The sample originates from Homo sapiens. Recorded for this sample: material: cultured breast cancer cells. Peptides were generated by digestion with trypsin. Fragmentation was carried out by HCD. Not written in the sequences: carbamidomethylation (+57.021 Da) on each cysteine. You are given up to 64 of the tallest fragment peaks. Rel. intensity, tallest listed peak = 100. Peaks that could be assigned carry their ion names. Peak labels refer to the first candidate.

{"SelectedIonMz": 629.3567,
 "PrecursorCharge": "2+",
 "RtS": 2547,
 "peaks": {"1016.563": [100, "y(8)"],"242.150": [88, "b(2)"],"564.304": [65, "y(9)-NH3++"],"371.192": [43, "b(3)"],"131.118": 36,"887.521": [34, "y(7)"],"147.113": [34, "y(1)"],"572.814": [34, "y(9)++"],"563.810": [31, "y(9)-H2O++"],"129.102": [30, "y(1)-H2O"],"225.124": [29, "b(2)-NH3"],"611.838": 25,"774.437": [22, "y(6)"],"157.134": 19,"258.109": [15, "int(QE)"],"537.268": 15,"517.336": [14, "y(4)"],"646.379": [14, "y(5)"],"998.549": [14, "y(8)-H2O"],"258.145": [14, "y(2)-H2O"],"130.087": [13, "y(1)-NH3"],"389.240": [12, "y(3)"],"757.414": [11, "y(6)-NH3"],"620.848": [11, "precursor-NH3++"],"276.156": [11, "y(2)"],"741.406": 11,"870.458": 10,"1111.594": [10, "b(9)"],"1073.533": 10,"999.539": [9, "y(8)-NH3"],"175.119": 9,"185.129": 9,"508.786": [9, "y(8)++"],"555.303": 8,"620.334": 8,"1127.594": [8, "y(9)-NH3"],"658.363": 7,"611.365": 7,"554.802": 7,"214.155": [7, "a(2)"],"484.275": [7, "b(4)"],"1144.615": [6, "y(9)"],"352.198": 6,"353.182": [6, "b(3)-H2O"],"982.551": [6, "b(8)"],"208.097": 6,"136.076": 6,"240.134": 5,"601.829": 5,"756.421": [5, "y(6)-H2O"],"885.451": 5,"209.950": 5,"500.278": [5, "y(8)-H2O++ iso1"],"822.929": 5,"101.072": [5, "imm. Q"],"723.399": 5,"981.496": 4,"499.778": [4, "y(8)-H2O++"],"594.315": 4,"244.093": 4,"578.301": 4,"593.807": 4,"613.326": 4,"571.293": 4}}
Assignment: IQELQEKLEK - 0.99
Modifications: none | Mass error: +1.0 ppm | Matched intensity: 74% | Bond coverage: 9 of 9 | Protein: Citron Rho-interacting kinase (CIT, O14578) | Position in protein: 638-647 | Protein's organism: Homo sapiens